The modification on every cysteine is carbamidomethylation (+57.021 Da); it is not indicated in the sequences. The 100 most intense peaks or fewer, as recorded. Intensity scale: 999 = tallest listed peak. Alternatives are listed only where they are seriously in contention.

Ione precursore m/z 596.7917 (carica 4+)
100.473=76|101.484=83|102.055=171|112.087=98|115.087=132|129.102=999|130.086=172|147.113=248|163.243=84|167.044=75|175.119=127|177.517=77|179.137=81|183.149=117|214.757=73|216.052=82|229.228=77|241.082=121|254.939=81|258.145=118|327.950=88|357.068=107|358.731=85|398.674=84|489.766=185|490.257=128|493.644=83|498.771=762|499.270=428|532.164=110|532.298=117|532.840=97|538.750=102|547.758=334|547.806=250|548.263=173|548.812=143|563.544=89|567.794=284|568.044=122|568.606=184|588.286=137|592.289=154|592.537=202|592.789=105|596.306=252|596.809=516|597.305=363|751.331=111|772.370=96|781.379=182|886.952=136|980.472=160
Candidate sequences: no confident match
Measured neutral mass: 2383.138 Da

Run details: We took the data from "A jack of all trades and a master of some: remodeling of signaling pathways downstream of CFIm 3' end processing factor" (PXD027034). The sample analysed here came from Homo sapiens. Recorded for this sample: material: cultured cells (cell line). Instrument | Q Exactive HF.